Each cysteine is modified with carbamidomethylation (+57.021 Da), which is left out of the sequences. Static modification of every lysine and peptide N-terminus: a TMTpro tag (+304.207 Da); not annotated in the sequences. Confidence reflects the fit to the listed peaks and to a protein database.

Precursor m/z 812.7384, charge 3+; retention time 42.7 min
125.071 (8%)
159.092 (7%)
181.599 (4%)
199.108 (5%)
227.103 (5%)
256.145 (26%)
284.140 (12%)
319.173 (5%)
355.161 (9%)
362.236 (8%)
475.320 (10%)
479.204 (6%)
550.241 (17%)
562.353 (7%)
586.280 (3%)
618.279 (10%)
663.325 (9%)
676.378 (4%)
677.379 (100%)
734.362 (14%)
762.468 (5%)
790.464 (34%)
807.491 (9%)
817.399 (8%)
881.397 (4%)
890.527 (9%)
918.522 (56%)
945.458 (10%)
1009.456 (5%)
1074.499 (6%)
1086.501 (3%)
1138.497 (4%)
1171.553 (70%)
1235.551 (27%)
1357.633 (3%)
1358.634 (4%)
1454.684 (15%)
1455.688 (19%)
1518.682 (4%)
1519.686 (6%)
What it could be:
* GLSDLQPWPEQM[+15.9949]AIACGSR, 99%
Modified residues: oxidation on M12 | Formula: C98[13C]7H167N27[15N]2O33S2 | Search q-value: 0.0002 | Protein: Dolichyl-phosphate beta-glucosyltransferase (Alg5, Q9DB25) | Measured neutral mass: 2435.193 Da | Order taken from the database: P7-W8, G17-R19
Fragment assignments: 159.09 (imm W); 199.11 (int PE-CO); 227.10 (int PE); 256.15 (int PW-CO); 284.14 (int PW); 319.17 (y3); 355.16 (int PEQ); 362.24 (b1); 475.32 (b2); 479.20 (y4); 550.24 (y5); 562.35 (b3); 586.28 (y11-CH4SO^2); 618.28 (y11^2); 663.33 (y6); 677.38 (b4); 734.36 (y7); 762.47 (a5); 790.46 (b5); 817.40 (y8-CH4SO); 881.40 (y8); 890.53 (a6); 918.52 (b6); 945.46 (y9-CH4SO); 1009.46 (y9); 1074.50 (y10-CH4SO); 1138.50 (y10); 1171.55 (y11-CH4SO); 1235.55 (y11); 1357.63 (y12-CH4SO); 1358.63 (y12-CH4SO iso1); 1454.68 (y13-CH4SO); 1455.69 (y13-CH4SO iso1); 1518.68 (y13); 1519.69 (y13 iso1)

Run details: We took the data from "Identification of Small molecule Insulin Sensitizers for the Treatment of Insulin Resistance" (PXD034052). Organism of origin: Mus musculus. Sample details: multiplex: pooled TMTpro-16plex channels of mixed experimental conditions. Proteins were subjected to digestion with trypsin. Recorded with HCD fragmentation (instrument: Orbitrap Eclipse).